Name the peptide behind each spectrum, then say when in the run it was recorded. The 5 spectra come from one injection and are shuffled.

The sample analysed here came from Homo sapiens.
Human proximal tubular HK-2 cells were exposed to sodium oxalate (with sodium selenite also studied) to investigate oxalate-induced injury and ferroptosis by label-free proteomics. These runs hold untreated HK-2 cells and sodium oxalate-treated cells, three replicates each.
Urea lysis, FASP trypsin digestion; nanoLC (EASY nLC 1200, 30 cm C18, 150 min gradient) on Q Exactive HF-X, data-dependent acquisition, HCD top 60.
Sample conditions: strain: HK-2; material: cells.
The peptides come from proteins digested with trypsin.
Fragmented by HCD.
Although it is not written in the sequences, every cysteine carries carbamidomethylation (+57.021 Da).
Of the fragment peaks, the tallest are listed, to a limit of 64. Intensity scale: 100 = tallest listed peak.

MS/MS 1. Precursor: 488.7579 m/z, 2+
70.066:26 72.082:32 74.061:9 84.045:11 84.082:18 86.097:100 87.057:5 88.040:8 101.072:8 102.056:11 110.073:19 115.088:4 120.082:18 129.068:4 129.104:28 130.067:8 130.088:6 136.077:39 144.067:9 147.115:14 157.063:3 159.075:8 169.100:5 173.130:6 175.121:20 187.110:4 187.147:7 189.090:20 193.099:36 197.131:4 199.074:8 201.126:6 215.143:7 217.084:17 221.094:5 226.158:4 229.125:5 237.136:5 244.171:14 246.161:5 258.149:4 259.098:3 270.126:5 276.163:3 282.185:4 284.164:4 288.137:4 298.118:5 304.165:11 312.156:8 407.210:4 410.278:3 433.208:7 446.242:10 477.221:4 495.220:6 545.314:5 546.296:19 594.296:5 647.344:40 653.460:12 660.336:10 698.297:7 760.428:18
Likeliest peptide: DTLTLEER (prob. 0.99)
Identified fragments:
74.061	Imm-T
84.045	Imm-E-H2O
86.097	Imm-L/I
88.040	a1+
102.056	Imm-E
175.121	y1+
189.090	a2+
199.074	b2-H2O+
217.084	b2+
304.165	y2+
312.156	b3-H2O+
433.208	y3+
546.296	y4+
647.344	y5+
760.428	y6+
Elution time: 22.4 minutes

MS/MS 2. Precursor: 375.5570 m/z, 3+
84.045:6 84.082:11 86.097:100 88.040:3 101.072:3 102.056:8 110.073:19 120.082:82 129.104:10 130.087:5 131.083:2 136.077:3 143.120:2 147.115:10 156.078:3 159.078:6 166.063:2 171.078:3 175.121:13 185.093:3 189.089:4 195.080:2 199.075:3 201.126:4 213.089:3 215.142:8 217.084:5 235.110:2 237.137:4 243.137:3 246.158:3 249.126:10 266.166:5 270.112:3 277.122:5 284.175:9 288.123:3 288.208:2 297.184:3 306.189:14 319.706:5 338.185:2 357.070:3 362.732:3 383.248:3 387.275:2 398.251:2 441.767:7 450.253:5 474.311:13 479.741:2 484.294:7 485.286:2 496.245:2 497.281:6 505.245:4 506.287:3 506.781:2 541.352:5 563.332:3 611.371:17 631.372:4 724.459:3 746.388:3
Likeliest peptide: IESAIHSVLR (prob. 0.99)
Identified fragments:
84.045	Imm-E-H2O
86.097	Imm-L/I
102.056	Imm-E
110.073	Imm-H
131.083	SA-CO internal
159.078	SA internal
175.121	y1+
189.089	ES-CO internal
199.075	ES-H2O internal
215.142	a2+
217.084	ES internal
243.137	b2+
270.112	ESA-H2O internal
288.123	ESA internal
288.208	y2+
297.184	y5-H2O++
306.189	y5++
338.185	IHS internal
362.732	y6++
387.275	y3+
398.251	y7++
441.767	y8++
474.311	y4+
497.281	y9-H2O++
506.287	y9++
611.371	y5+
724.459	y6+
Elution time: 22.2 minutes

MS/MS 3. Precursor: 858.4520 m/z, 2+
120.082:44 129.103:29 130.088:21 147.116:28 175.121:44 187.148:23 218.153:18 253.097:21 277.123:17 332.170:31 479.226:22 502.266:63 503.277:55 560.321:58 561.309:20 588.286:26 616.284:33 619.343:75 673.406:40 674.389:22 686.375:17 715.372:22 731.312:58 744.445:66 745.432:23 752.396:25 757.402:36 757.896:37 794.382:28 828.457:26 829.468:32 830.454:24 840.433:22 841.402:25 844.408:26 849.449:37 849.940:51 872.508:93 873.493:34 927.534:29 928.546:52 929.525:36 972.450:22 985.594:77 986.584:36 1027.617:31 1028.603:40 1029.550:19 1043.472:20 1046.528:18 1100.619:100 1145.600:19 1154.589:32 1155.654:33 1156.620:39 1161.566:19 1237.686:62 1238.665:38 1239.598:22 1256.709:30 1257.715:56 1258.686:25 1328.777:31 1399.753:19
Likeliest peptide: TTFEHDIQALGTQVR (prob. 0.99)
Identified fragments:
120.082	Imm-F
175.121	y1+
253.097	HD internal
277.123	FE internal
332.170	b3-H2O+
479.226	b4+
560.321	y5+
588.286	a5+
616.284	b5+
619.343	y11++
673.406	y6+
731.312	b6+
744.445	y7+
757.402	y13++
844.408	b7+
849.449	p-H2O++
849.940	p-NH3++
872.508	y8+
972.450	b8+
985.594	y9+
1100.619	y10+
1237.686	y11+
Elution time: 41.3 minutes

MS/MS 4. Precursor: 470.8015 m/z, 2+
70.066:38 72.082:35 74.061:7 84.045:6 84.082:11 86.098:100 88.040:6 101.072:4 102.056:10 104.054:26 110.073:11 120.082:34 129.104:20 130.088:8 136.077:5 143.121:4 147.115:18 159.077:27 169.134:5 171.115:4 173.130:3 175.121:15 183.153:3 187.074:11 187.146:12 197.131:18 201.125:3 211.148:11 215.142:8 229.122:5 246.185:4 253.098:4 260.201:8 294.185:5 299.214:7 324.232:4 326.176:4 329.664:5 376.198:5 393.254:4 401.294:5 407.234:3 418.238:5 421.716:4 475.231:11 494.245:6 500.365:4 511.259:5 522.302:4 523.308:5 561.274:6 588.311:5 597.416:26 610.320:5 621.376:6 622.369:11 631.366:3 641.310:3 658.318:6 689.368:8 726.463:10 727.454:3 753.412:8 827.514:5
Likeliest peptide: LTEPVLIR (prob. 0.99)
Identified fragments:
70.066	Imm-P
72.082	Imm-V
74.061	Imm-T
84.045	Imm-E-H2O
86.098	Imm-L/I
102.056	Imm-E
175.121	y1+
187.146	a2+
197.131	b2-H2O+
215.142	b2+
299.214	y5++
326.176	b3-H2O+
401.294	y3+
500.365	y4+
522.302	b5-H2O+
597.416	y5+
726.463	y6+
827.514	y7+
Elution time: 39.4 minutes

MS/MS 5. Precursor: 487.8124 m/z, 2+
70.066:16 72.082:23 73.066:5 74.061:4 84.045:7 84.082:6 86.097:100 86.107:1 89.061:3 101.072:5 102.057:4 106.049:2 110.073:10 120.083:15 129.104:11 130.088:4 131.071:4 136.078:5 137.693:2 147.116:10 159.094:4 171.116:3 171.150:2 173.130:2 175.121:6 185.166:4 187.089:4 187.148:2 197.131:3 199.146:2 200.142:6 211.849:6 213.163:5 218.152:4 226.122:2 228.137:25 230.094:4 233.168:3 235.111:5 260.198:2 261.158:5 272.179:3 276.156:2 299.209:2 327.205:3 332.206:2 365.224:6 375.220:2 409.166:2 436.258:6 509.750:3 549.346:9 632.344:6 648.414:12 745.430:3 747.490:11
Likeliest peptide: GGIVVLAFAK (prob. 0.99)
Identified fragments:
72.082	Imm-V
84.082	Imm-K-NH3
86.097	Imm-L/I
120.083	Imm-F
129.104	y1-H2O+
130.088	y1-NH3+
147.116	y1+
171.116	GI internal
171.150	VV-CO internal
185.166	IV-CO internal
199.146	VV internal
200.142	a3+
213.163	IV internal
218.152	y2+
228.137	b3+
299.209	a4+
327.205	b4+
365.224	y3+
436.258	y4+
549.346	y5+
648.414	y6+
747.490	y7+
Elution time: 78.6 minutes